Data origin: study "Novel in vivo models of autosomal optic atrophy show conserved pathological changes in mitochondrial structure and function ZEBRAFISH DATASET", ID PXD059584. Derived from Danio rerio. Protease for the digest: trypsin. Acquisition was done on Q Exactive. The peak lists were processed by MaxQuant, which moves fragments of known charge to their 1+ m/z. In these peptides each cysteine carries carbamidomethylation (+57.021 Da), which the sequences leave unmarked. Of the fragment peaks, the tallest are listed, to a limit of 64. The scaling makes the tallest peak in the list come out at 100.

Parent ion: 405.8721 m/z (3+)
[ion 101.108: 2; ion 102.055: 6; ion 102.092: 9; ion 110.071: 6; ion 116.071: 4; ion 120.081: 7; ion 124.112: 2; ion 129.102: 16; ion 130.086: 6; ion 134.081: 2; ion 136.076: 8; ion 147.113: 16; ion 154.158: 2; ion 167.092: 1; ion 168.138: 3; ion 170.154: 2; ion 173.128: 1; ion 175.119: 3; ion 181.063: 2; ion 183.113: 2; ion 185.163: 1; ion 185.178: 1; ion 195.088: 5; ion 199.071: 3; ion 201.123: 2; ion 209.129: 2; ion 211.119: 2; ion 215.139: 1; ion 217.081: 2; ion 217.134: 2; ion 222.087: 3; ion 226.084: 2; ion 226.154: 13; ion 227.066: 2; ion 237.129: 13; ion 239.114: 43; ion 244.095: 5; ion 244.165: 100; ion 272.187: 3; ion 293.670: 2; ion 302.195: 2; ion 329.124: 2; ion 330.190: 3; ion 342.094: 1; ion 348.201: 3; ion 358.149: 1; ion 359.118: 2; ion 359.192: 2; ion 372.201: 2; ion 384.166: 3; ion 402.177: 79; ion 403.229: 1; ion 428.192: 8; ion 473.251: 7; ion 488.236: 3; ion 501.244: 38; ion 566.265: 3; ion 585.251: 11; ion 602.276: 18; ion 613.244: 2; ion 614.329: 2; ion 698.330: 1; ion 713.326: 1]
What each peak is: y1 (147.113) | y2 (244.165) | y3 (359.192) | y4 (488.236) | y5 (602.276) | b2 (239.114) | b3 (402.177) | b4 (501.244) | b5 (614.329) | y1-18 (129.102) | y1-17 (130.086) | y2-18 (226.154) | y5-17 (585.251) | y6-17 (698.330) | b3-18 (384.166) | a2 (211.119) | a4 (473.251) | int(NE-18) (226.084) | int(NE) (244.095) | int(NED) (359.118) | immonium K (101.108) | immonium E (102.055) | immonium H (110.071) | immonium Y (136.076)
Candidates:
1. THYVINEDPK (confidence 0.99)
Elemental formula: C54H82N14O18
Theoretical neutral mass: 1214.5932 Da
Precursor mass error: +1.1 ppm
Intensity explained: 77%
Bonds covered: 8 of 9
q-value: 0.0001
Precursor neutral mass: 1214.594 Da